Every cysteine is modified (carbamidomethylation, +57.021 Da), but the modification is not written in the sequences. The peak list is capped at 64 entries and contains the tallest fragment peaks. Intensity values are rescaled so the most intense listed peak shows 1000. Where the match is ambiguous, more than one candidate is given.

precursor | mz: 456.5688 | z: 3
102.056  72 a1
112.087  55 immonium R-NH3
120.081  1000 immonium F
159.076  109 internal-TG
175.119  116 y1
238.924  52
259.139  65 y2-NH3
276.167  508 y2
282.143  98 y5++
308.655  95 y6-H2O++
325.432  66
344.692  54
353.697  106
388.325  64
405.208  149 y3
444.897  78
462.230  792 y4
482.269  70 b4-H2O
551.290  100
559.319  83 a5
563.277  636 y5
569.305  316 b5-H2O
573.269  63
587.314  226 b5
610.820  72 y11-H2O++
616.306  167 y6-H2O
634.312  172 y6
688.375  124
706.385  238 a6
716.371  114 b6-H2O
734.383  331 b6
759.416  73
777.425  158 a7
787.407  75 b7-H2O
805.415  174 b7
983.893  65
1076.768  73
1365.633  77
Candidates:
1. ELRTSFATGETR, probability 99%
Intensity explained: 86%
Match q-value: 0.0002
Neutral mass: 1366.685 Da

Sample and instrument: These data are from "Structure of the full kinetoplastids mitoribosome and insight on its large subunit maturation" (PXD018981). The study covers Leishmania tarentolae and Trypanosoma cruzi cruzi. The protease used was trypsin. Tandem mass spectra were obtained on Q Exactive.